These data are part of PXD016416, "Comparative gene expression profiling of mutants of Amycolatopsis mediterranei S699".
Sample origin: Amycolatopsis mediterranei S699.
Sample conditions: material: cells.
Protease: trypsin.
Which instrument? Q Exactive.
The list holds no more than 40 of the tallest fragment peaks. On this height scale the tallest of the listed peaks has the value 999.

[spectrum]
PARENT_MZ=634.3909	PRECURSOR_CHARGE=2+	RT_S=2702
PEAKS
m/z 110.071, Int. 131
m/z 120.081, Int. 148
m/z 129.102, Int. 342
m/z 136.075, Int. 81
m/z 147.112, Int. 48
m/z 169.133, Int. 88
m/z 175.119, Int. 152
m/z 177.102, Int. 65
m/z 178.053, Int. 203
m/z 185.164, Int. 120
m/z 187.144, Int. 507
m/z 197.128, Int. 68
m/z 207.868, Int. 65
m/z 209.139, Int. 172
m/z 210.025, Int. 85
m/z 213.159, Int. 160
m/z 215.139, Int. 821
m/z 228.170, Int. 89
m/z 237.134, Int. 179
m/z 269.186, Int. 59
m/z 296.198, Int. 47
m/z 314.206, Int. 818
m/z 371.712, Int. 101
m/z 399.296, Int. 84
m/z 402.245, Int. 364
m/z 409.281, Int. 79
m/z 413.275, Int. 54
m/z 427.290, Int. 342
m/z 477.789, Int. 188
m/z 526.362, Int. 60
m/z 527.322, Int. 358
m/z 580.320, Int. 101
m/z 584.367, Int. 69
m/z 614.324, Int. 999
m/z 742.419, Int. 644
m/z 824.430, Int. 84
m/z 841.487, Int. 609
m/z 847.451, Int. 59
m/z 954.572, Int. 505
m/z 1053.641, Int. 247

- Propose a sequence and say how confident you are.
  TLVLVKPDGVAR
ID confidence: 0.99

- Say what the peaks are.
  175.119 -> y1 | 185.164 -> internal LV-CO | 187.144 -> a2 | 197.128 -> b2-H2O | 213.159 -> internal LV | 215.139 -> b2 | 228.170 -> internal VK | 296.198 -> b3-H2O | 314.206 -> b3 | 371.712 -> y7++ | 399.296 -> a4 | 402.245 -> y4 | 409.281 -> b4-H2O | 427.290 -> b4 | 477.789 -> y9++ | 526.362 -> b5 | 527.322 -> y10++ | 614.324 -> y6 | 742.419 -> y7 | 841.487 -> y8 | 954.572 -> y9 | 1053.641 -> y10

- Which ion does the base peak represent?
  For m/z 614.324, the assignment is y6: the last 6 residues (PDGVAR), charge 1+.